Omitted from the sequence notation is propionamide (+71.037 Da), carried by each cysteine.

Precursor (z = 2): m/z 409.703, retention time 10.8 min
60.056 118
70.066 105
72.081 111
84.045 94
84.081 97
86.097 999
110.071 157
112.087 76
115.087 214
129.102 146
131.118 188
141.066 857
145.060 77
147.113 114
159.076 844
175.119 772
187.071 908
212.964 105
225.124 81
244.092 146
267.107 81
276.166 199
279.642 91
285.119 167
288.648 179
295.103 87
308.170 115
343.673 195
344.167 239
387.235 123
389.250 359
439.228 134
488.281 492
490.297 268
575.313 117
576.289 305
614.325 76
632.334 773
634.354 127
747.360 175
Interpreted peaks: 175.119: y1 | 276.166: y2 | 488.281: y4 | 575.313: y5 | 632.334: y6 | 747.360: y7 | 187.071: b2 | 244.092: b3 | 614.325: y6-18 | 159.076: a2 | 145.060: internal GS | 70.066: imm P | 72.081: imm V | 112.087: imm R-17
What it could be:
  ADGSP[Oxidation]VTR (prob. 0.75)

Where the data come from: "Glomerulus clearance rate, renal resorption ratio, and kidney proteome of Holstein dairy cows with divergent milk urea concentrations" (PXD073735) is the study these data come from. Biological source: Bos taurus. The sample: strain: German Holstein; material: kidney cortex and medulla; medium: total mixed ration, 15% crude protein. The sample was digested using trypsin. Acquisition was done on Q Exactive HF.